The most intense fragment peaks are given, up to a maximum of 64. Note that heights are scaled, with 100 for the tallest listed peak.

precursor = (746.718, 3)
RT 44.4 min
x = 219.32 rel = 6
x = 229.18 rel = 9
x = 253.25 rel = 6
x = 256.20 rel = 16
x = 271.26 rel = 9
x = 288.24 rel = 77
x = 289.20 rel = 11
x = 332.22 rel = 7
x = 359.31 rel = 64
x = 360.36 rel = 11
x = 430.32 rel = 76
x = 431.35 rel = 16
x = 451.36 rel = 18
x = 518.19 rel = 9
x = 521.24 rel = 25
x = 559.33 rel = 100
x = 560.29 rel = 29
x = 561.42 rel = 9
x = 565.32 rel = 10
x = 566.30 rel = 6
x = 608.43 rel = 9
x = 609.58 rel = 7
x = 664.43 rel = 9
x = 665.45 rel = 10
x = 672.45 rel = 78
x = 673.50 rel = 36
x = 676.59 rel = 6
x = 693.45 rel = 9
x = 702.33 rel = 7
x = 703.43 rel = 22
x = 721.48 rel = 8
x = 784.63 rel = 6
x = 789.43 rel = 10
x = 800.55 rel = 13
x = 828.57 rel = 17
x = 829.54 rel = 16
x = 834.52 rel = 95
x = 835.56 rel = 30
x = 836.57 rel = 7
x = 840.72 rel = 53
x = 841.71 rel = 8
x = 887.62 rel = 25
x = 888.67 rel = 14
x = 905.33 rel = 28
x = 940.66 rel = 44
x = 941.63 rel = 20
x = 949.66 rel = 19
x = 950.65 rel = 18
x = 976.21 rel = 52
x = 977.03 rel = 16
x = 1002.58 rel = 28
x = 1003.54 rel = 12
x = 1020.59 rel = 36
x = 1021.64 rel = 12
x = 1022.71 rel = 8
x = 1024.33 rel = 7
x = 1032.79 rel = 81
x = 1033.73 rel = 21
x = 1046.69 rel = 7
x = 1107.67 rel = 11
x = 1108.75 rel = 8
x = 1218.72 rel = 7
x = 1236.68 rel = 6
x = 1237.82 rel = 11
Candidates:
  [iTRAQ8plex]-SESLIDASEDSQLEAAIR - confident
Matched intensity: 77%
Bond coverage: 16 of 17
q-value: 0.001
Measured neutral mass: 2237.132 Da
Stretches of unproven order: S1-E2
Assigned peaks:
271.26 y2-NH3
288.24 y2
359.31 y3
360.36 y3 isotope
430.32 y4
431.35 y4 isotope
521.24 b2
559.33 y5
560.29 y5 isotope
608.43 b3
672.45 y6
673.50 y6 isotope
676.59 b10++
693.45 a4
721.48 b4
800.55 y7
834.52 b5
835.56 b5 isotope
840.72 b13++
887.62 y8
888.67 y8 isotope
905.33 b14++
940.66 b15++
949.66 b6
976.21 b16++
1002.58 y9
1003.54 y9 isotope
1020.59 b7
1021.64 b7 isotope
1032.79 b17++
1107.67 b8
1108.75 b8 isotope
1236.68 b9

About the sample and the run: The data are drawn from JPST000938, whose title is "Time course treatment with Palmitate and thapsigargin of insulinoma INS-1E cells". organism=Rattus rattus. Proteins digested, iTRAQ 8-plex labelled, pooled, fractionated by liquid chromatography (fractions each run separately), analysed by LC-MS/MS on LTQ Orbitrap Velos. The sample: material: INS-1E insulinoma cells; strain: INS-1E. Enzyme used for proteolysis: trypsin. Recorded with CID fragmentation (instrument: LTQ Orbitrap Velos). Fragment tolerance: 0.5 m/z.